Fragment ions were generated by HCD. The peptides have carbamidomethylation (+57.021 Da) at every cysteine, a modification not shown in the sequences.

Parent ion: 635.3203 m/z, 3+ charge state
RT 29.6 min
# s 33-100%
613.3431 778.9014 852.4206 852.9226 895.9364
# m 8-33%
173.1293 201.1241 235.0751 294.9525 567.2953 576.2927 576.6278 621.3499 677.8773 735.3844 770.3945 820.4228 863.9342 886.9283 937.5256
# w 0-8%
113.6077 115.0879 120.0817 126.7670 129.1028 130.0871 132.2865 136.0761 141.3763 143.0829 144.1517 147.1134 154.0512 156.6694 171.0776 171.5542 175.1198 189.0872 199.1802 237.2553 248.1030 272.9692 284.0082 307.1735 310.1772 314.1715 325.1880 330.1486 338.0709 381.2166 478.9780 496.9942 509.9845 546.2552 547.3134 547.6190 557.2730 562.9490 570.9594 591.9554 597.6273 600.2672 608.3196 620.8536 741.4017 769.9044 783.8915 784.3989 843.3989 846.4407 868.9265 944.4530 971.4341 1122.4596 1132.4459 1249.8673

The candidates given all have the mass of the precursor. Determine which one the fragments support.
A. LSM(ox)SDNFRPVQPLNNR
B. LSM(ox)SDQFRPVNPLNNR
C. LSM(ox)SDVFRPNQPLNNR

A
Ion types: b and y; matched: 13 for A, 9 for B and 10 for C.

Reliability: confident, 99%
Identified fragments: y13++ = 778.9014; y5 = 613.3431; y14++ 13C = 852.9226; y15++ = 895.9364; y14++ = 852.4206; y14-CH4SO++ = 820.4228; y15-CH4SO++ = 863.9342; y11++ = 677.8773; y12++ = 735.3844; a2 = 173.1293; y13-NH3++ = 770.3945; y8 = 937.5256; b2 = 201.1241; y15-H2O++ = 886.9283; int(SM(ox)) = 235.0751; y10++ = 620.8536; y5++ = 307.1735; y15+++ = 597.6273; y13-H2O++ = 769.9044; y6 = 741.4017; y1 = 175.1198; y9++ = 547.3134; int(PVQ) = 325.1880; F immonium = 120.0817; b6-CH4SO = 600.2672; b3-H2O = 330.1486